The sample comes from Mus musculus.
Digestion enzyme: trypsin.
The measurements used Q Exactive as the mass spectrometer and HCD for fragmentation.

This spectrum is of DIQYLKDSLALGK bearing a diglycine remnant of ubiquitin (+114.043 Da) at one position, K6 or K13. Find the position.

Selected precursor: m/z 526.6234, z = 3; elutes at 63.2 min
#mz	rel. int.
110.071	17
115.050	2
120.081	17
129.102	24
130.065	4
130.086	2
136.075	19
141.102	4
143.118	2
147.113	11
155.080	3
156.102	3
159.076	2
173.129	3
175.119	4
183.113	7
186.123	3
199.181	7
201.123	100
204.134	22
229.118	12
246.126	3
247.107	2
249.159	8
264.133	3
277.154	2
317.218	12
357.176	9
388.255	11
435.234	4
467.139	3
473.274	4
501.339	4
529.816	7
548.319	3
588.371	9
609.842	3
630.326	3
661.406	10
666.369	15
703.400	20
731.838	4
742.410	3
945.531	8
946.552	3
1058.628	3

Modified at K6: DIQYLK[+114.0429]DSLALGK. The ion evidence from y2 at 204.134, y3 at 317.218 and y7 at 703.400 matches a modified K6 and not a modification on K13.

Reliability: 0.99
Explained peaks:
mz,ion
129.102,y1-18
130.086,y1-17
136.075,Imm-Y
147.113,y1
186.123,y2-18
201.123,a2
204.134,y2
229.118,b2
249.159,internal-YL-28
277.154,internal-YL
317.218,y3
357.176,b3
388.255,y4
473.274,y8^2
501.339,y5
529.816,y9^2
588.371,y6
666.369,y11-18^2
703.400,y7
945.531,y8
1058.628,y9